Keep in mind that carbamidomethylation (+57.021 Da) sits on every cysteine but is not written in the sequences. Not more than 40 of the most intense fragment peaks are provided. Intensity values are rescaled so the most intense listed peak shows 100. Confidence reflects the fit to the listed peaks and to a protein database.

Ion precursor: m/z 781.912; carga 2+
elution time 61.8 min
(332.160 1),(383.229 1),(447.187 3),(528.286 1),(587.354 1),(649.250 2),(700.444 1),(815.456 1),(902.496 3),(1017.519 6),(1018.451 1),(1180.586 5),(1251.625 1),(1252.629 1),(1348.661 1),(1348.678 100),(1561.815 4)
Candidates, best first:
1) TLPAYN[Deamidated]SDIQQALK (very strong, 99%)
PTMs: deamidation on N6; Molecular formula: C69H111N17O24; Explained intensity: 95%; Neutral mass: 1561.809 Da; Stretches of unproven order: T1-L2, Q10-K14
Interpreted peaks: y5 = 587.354; y6 +I = 700.444; y7 +D = 815.456; y8 +S = 902.496; y9 +N[Deamidated] = 1017.519; y10 +Y = 1180.586; y11 +A = 1251.625; y12 +P = 1348.678; b4 = 383.229; b5-18 = 528.286; internal PAY = 332.160; internal PAYN[Deamidated] = 447.187; internal PAYN[Deamidated]SD = 649.250; y11 isotope = 1252.629

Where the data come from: Protease for the digest: trypsin. Data were collected on timsTOF HT.